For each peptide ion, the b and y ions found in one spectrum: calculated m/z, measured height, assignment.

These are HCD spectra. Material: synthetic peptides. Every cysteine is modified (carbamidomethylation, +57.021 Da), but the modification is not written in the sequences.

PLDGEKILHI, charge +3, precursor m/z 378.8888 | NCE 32
132.10 31 y1
211.14 20 b2
269.16 100 y2
312.22 3 y5++
326.17 25 b3
377.21 6 b7++
382.24 36 y3
383.19 17 b4
405.25 11 y7++
462.76 20 y8++
495.33 18 y4
512.24 11 b5
519.30 7 y9++
623.42 13 y5
640.33 10 b6
752.47 4 y6
753.41 7 b7
809.49 11 y7
924.51 12 y8

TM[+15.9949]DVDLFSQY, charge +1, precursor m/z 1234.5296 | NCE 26
249.09 9 b2
310.14 10 y2
364.12 23 b3
397.17 13 y3
463.19 31 b4
544.24 17 y4
578.21 58 b5
657.32 17 y5
691.30 89 b6
772.35 12 y6
838.37 100 b7
925.40 36 b8
986.45 3 y8
1053.46 43 b9

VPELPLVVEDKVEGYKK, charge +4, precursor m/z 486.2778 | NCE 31
147.11 11 y1
197.13 4 b2
275.21 5 y2
326.17 7 b3
398.88 11 y10+++
426.25 7 y7++
431.91 2 y11+++
439.26 30 b4
483.77 20 y8++
495.29 9 y4
501.95 4 y13+++
536.31 22 b5
548.29 43 y9++
597.82 100 y10++
599.33 4 b16+++
615.01 9 y16+++
624.34 10 y5
647.36 27 y11++
649.39 52 b6
703.90 3 y12++
723.40 9 y6
724.41 4 b13++
748.46 10 b7
752.42 7 y13++
752.92 6 b14++
808.97 2 y14++
851.50 3 y7
966.53 6 y8
1095.57 4 y9

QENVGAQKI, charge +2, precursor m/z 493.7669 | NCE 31
132.10 11 y1
258.11 17 b2
260.20 62 y2
372.15 14 b3
388.26 12 y3
428.22 27 b8++
459.29 13 y4
471.22 7 b4
516.31 100 y5
528.24 6 b5
599.28 7 b6
615.38 20 y6
727.34 5 b7
729.43 35 y7
855.43 3 b8
858.47 9 y8

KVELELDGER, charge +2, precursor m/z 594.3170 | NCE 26
175.12 8 y1
228.17 17 b2
357.21 11 b3
361.18 39 y3
470.30 8 b4
476.21 11 y4
530.27 1 y9++
589.29 24 y5
599.34 8 b5
712.42 5 b6
718.34 28 y6
827.45 19 b7
831.42 35 y7
960.46 100 y8
1013.51 5 b9
1059.53 64 y9

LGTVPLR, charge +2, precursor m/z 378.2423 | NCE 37
171.11 17 b2
175.12 63 y1
272.16 6 b3
288.20 7 y2
385.26 100 y3
484.32 16 y4
585.37 20 y5
642.39 59 y6